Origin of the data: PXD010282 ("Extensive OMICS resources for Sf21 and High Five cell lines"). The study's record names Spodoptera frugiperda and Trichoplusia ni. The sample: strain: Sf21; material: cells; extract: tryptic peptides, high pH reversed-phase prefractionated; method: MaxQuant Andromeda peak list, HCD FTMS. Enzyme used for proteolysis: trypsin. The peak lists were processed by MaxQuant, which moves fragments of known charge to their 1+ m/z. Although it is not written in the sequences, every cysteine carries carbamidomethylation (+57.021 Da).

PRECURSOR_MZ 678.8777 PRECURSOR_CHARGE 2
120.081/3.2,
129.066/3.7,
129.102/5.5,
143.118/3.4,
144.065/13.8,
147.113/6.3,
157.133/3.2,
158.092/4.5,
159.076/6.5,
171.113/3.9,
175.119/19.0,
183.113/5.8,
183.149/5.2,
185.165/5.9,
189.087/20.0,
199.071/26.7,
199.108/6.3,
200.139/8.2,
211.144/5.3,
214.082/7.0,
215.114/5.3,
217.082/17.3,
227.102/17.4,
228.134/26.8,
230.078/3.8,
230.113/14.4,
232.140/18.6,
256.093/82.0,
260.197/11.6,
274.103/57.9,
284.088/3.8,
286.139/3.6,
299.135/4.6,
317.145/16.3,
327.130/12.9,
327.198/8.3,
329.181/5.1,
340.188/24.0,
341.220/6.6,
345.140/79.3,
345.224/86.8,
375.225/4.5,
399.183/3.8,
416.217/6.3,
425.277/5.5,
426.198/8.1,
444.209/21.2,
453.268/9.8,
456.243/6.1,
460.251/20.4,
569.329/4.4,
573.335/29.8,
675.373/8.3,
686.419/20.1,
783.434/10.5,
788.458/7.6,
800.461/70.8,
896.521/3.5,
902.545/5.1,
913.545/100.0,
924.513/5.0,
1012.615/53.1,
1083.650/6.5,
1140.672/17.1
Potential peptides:
- DTGAVINILDIGR [high]
Molecular formula: C58H101N17O20
Precursor error: -0.0 ppm
Order not fixed by the main ion series: D1-T2
Marked peaks:
913.545	y8
345.224	y3
256.093	b3-18
345.140	b4
800.461	y7
274.103	b3
1012.615	y9
573.335	y5
228.134	IN internal
199.071	b2-18
444.209	b5
460.251	y4
686.419	y6
189.087	a2
175.119	y1
232.140	y2
217.082	b2
1140.672	y11
317.145	a4
230.113	TGA internal
327.130	b4-18
783.434	y7-17
200.139	IN-28 internal
426.198	b5-18
341.220	INI internal
159.076	TG internal
1083.650	y10
416.217	a5
456.243	NILD internal
215.114	y2-17
329.181	TGAV internal
158.092	y1-17
171.113	AV internal
129.066	GA internal
286.139	DIG internal
896.521	y8-17
143.118	AV-28 internal